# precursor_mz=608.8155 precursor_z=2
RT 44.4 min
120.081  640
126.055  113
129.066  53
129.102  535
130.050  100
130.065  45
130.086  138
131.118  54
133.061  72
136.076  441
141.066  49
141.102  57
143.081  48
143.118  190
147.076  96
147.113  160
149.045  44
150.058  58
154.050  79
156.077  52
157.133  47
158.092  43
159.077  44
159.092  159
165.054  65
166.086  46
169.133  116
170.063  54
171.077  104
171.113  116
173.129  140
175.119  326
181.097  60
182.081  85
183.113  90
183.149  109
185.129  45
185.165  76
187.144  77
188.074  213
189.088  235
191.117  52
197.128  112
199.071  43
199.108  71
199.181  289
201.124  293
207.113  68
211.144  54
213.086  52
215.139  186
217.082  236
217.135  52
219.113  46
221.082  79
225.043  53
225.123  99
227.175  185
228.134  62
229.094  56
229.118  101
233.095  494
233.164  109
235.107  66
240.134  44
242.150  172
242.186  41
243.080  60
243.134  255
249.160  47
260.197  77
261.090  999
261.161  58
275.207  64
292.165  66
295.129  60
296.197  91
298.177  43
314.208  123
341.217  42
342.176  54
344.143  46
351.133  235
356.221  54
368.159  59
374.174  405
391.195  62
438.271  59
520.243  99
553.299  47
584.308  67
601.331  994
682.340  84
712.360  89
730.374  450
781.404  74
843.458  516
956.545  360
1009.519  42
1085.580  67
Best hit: MELLEPLSER
Confidence: 99%
Other candidates: none close
Modifications: none | Formula: C52H89N13O18S | Monoisotopic mass: 1215.6169 Da | Explained intensity: 36% | Bond coverage: 7 of 9 | Taxon: Mus musculus | Precursor neutral mass: 1215.616 Da | Termini: one end was not made by the enzyme | Stretches of unproven order: P6-L7, S8-E9
Peak assignments:
- y1-NH3, 158.092
- y1, 175.119
- a2, 233.095
- b2-H2O, 243.080
- b2, 261.090
- y5-H2O++, 292.165
- int. PLS, 298.177
- int. ELL, 356.221
- b3, 374.174
- y3, 391.195
- y5-NH3, 584.308
- y5, 601.331
- y6-H2O, 712.360
- y6, 730.374
- y7, 843.458
- y8, 956.545
- y9, 1085.580

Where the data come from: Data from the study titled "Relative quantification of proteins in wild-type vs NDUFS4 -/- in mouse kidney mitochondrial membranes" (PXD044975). The biological material was derived from Mus musculus. Digest: trypsin. Instrument = Q Exactive HF; fragmentation = HCD.